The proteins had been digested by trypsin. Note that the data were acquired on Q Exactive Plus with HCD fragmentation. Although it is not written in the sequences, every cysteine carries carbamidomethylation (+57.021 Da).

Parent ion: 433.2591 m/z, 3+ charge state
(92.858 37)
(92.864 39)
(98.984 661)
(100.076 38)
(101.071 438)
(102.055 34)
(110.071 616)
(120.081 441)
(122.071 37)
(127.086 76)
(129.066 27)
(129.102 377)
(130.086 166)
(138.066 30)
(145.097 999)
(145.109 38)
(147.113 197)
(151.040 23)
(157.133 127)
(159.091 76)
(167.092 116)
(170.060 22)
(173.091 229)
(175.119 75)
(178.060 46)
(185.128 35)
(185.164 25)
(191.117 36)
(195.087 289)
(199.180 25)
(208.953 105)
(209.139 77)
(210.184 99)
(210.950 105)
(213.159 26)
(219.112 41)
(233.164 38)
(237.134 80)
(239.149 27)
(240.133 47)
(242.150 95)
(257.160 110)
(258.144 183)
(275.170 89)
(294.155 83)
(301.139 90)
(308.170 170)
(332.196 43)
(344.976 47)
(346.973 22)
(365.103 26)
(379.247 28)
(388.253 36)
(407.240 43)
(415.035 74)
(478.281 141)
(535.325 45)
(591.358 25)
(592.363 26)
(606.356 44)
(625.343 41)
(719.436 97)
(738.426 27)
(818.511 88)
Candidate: TAIGHVLAFLQK - very strong
Modifications: none
Formula: C61H100N16O15
Theoretical neutral mass: 1296.7554 Da
Error: +0.0 ppm
Cleavages seen: 9 of 11
Source protein: DUF2267 domain-containing protein (LMG27198_24740, A0A9W6GUW1)
Protein positions: 21-32
Observed mass: 1296.755 Da
Ion assignments: 101.071: imm. Q | 110.071: imm. H | 120.081: imm. F | 129.102: y_1-18 | 130.086: y_1-17 | 145.097: a_2 | 147.113: y_1 | 157.133: int. AI-28 | 167.092: int. GH-28 | 173.091: b_2 | 185.128: int. AI | 185.164: int. VL-28 | 191.117: int. AF-28 | 195.087: int. GH | 209.139: int. HV-28 | 213.159: int. VL | 219.112: int. AF | 237.134: int. HV | 242.150: int. LQ | 257.160: y_2-18 | 258.144: y_2-17 | 275.170: y_2 | 294.155: int. GHV | 308.170: int. IGH | 332.196: int. LAF | 388.253: y_3 | 407.240: int. IGHV | 478.281: y_8^2 | 535.325: y_4 | 606.356: y_5 | 719.436: y_6 | 818.511: y_7